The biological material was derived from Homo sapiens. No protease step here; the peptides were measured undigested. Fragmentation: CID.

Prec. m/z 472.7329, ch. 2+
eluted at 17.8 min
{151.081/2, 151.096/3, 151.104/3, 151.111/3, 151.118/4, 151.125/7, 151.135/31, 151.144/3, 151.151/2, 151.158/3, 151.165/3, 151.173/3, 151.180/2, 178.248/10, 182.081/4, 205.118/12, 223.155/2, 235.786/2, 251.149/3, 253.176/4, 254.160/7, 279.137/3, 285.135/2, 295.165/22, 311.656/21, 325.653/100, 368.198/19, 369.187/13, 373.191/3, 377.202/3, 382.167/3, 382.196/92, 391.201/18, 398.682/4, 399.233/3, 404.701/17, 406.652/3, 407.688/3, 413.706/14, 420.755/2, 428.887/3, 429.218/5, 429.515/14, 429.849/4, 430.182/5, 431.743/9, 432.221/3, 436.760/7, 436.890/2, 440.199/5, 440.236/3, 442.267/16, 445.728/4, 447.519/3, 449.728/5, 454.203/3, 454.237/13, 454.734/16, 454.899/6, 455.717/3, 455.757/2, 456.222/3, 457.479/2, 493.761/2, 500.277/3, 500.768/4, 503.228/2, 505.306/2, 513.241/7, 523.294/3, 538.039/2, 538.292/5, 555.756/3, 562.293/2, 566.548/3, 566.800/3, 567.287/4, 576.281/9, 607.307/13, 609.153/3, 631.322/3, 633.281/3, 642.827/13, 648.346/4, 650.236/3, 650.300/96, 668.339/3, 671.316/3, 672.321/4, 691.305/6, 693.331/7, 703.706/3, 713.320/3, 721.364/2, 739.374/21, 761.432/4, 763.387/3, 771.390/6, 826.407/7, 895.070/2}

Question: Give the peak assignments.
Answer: 182.081 is y1, 295.165 is y2, 432.221 is y3, 576.281 is y5, 691.305 is y6, 254.160 is b2, 369.187 is b3, 456.222 is b4, 513.241 is b5, 650.300 is b6, 325.653 is b6++, 763.387 is b7, 382.196 is b7++, 373.191 is b7-H2O++, 223.155 is HL-CO internal, 251.149 is HL internal

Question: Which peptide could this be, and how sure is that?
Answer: RPDSGHLY (prob. 0.99)